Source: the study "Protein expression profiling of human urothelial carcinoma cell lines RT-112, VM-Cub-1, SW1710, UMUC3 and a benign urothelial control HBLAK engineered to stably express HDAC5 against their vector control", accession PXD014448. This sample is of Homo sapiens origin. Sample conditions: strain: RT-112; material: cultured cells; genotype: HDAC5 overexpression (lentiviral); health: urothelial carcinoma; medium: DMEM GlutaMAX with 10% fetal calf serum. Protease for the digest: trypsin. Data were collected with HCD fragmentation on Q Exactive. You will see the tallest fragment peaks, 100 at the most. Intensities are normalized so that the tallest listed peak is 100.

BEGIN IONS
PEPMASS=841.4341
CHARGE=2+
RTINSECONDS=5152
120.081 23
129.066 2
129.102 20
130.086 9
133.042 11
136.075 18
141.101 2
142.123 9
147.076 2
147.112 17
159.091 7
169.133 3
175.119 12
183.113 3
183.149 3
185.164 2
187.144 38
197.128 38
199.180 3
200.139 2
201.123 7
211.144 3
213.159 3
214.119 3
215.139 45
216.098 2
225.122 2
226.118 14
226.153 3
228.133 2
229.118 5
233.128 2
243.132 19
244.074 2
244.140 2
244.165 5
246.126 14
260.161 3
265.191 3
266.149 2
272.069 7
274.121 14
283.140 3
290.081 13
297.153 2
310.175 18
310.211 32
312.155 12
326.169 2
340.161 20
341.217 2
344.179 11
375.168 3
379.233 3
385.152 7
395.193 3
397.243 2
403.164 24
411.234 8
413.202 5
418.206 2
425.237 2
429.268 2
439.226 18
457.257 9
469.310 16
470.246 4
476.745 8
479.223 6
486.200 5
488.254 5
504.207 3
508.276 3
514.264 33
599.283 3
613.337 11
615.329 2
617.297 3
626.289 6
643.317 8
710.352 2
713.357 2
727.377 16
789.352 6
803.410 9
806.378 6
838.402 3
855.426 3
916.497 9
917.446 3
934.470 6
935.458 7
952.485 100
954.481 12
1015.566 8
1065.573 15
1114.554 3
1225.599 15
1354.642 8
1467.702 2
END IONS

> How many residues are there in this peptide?
A total of 14 residues.

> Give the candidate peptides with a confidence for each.
ITLEC(cam)LPQNVGFYK
How sure: 0.99

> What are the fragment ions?
| m/z | ion |
|---|---|
| 120.081 | immonium F |
| 129.102 | y1-H2O |
| 130.086 | y1-NH3 |
| 133.042 | immonium C(cam) |
| 136.075 | immonium Y |
| 147.112 | y1 |
| 183.149 | internal LP-CO |
| 187.144 | a2 |
| 197.128 | b2-H2O |
| 211.144 | internal LP |
| 214.119 | internal NV |
| 215.139 | b2 |
| 225.122 | internal LE-H2O |
| 226.118 | internal PQ |
| 243.132 | internal LE |
| 246.126 | internal C(cam)L-CO |
| 272.069 | internal EC(cam)-H2O |
| 274.121 | internal C(cam)L |
| 290.081 | internal EC(cam) |
| 310.175 | y2 |
| 310.211 | b3-H2O |
| 326.169 | internal TLE-H2O |
| 340.161 | internal PQN |
| 344.179 | internal TLE |
| 385.152 | internal LEC(cam)-H2O |
| 403.164 | internal LEC(cam) |
| 418.206 | internal NVGF |
| 429.268 | a4 |
| 439.226 | internal PQNV |
| 457.257 | b4 |
| 476.745 | y8++ |
| 504.207 | internal TLEC(cam) |
| 514.264 | y4 |
| 599.283 | b5-H2O |
| 613.337 | y5 |
| 617.297 | b5 |
| 643.317 | internal PQNVGF |
| 710.352 | y6-NH3 |
| 727.377 | y6 |
| 838.402 | y7-NH3 |
| 855.426 | y7 |
| 935.458 | y8-NH3 |
| 952.485 | y8 |
| 1065.573 | y9 |
| 1225.599 | y10 |
| 1354.642 | y11 |

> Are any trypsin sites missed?
There are none.

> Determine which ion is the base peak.
Ion: y8. m/z: 952.485. Corresponds to the last 8 residues (PQNVGFYK), charge 1+.

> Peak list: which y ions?
y1, y2, y4, y5, y6, y7, y8, y9, y10 and y11.

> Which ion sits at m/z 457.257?
What appears at m/z 457.257 is b4, namely the first 4 residues (ITLE), charge 1+.